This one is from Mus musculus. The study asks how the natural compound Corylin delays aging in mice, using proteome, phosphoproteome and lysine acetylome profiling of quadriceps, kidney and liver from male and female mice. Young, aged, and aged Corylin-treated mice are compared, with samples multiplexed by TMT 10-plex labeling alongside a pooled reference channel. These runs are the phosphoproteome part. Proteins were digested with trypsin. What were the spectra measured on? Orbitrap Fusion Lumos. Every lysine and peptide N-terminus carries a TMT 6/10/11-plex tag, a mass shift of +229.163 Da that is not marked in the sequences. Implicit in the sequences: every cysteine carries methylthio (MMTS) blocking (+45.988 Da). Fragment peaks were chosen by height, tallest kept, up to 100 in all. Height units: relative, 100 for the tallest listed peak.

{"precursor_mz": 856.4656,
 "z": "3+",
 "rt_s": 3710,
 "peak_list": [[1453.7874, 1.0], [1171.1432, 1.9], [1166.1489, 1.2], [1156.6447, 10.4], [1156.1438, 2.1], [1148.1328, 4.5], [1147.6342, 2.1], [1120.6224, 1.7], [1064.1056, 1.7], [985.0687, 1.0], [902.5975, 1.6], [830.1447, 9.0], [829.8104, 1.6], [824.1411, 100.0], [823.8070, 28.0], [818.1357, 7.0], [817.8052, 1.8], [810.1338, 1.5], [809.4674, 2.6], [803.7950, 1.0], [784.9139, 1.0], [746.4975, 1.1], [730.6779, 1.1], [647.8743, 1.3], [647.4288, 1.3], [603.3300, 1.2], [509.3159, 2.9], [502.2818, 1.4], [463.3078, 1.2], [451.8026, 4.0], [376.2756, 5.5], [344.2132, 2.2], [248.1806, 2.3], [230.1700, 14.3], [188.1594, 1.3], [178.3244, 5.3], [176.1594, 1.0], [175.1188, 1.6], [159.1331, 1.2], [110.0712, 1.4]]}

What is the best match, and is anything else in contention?
#1 NSATFKS[Phospho]FEDRVGTIK - good

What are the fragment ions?
376.2756 (y1); 647.4288 (y4); 746.4975 (y5); 902.5975 (y6); 451.8026 (y6++); 509.3159 (y7++); 344.2132 (b1); 502.2818 (b3); 603.3300 (b4); 823.8070 (prec-H3PO4+++); 230.1700 (intact tag)

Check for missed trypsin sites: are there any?
Missed after K6 and R11; count 2.